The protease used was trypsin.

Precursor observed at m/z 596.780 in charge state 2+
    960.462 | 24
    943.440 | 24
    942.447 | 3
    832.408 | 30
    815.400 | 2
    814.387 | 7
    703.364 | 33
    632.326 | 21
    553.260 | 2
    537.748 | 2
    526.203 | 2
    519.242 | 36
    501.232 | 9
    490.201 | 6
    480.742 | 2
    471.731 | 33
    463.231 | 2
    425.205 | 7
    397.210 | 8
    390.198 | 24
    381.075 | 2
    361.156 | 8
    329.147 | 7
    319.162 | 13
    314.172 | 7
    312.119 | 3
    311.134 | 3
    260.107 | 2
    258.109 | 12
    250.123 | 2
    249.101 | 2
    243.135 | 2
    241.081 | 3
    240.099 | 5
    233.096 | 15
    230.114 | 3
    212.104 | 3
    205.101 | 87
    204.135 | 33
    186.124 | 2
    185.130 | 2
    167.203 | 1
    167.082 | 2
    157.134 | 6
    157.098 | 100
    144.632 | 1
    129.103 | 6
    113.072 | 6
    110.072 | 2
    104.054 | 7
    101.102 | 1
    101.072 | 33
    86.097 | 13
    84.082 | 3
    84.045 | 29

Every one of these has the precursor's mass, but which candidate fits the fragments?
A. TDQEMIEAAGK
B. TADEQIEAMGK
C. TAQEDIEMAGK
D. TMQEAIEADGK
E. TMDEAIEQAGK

D, peptide TMQEAIEADGK. Count of matched b and y ions: 1 for A, 1 for B, 1 for C, 12 for D and 4 for E.

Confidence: confident
Peak labels:
y(2) +GK	204.135
y(3) +D	319.162
y(4) +A	390.198
y(5) +E	519.242
y(6) +I	632.326
y(7) +A	703.364
y(8) +E	832.408
y(9) +Q	960.462
y(9)++	480.742
b(2) +TM	233.096
b(3) +Q	361.156
b(4) +E	490.201
y(1)-H2O	129.103
y(2)-H2O	186.124
y(5)-H2O	501.232
y(9)-H2O	942.447
y(9)-NH3	943.440
y(9)-H2O++	471.731
y(10)-NH3++	537.748
a(2)	205.101
int(AI-CO)	157.134
int(AI)	185.130
int(QE-CO)	230.114
int(QE-H2O)	240.099
int(IE)	243.135
int(QE)	258.109
int(MQ)	260.107
int(QEA-H2O)	311.134
int(EAI)	314.172
int(QEA)	329.147
imm. E-H2O	84.045
imm. K-NH3	84.082
imm. L/I	86.097
imm. Q	101.072
imm. M	104.054